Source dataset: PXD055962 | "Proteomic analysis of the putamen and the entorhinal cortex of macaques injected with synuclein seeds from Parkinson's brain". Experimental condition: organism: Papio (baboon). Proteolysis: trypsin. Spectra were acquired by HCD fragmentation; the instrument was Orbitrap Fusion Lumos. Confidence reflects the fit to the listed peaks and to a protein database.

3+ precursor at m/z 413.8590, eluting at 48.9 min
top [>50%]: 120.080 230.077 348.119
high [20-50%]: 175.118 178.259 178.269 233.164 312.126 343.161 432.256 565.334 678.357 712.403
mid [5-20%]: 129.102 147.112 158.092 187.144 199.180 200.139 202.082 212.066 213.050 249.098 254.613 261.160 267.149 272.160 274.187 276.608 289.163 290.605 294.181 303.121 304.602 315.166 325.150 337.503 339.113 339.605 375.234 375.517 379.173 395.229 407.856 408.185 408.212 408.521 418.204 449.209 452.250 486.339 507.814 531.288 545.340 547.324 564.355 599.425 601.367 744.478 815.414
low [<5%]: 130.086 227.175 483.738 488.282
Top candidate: DNLAQDLGTVR with a calcium ion in place of two protons (+37.947 Da); the site is not settled (90%)
Observed mass: 1238.555 Da
Ion assignments: y1-NH3+ at 158.092, y1+ at 175.118, a2+ at 202.082, b2-H2O+ at 212.066, b2-NH3+ at 213.050, b2+ at 230.077, int LGT at 272.160, y2+ at 274.187, a3+ at 315.166, b3-H2O+ at 325.150, y9+++ at 337.503, b3+ at 343.161, y3+ at 375.234, y10+++ at 375.517, p-H2O+++ at 407.856, p-NH3+++ at 408.185, p-NH3+++ M+1 at 408.521, y4+ at 432.256, y8++ at 449.209, y5+ at 545.340